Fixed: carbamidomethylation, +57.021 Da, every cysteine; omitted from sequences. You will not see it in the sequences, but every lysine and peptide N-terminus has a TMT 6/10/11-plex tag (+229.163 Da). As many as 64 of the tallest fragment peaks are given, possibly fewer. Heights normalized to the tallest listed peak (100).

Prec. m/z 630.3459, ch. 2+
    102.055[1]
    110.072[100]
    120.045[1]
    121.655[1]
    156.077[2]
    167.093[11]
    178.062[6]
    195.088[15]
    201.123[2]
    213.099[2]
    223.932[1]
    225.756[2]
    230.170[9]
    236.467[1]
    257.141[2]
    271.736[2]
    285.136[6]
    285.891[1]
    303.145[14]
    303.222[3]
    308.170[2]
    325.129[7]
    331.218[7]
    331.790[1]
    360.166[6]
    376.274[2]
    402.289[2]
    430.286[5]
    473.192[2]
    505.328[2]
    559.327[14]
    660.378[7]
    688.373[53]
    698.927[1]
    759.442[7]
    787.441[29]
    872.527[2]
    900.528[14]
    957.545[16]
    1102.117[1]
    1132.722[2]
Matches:
- TVEEVLGHF [99%]
Chemical formula: C55[13C]4H91N12[15N]O17
Calculated monoisotopic mass: 1258.6760 Da
Error: +1.0 ppm
Explained intensity: 88%
Bond coverage: 7 of 8
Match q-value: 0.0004
Protein match: Sarcoplasmic/endoplasmic reticulum calcium ATPase 2 (ATP2A2, P16615)
Organism: Homo sapiens
Measured neutral mass: 1258.677 Da
Order taken from the database: H8-F9
Fragment assignments: 303.15 = y2, 360.17 = y3, 331.22 = b1, 430.29 = b2, 559.33 = b3, 688.37 = b4, 787.44 = b5, 900.53 = b6, 957.55 = b7, 285.14 = y2-H2O, 303.22 = a1, 402.29 = a2, 660.38 = a4, 759.44 = a5, 872.53 = a6, 167.09 = GH-CO internal, 195.09 = GH internal, 308.17 = LGH internal, 102.06 = imm(E), 110.07 = imm(H), 230.17 = tag ion

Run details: The origin of the sample is Homo sapiens. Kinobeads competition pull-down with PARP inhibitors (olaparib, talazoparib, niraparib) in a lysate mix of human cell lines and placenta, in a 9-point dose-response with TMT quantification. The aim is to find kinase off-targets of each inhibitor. The sample: material: lysate mix of HEK293, K-562, HepG2 cells and placenta; method: kinobeads pull-down, TMT labelled. Digested with trypsin.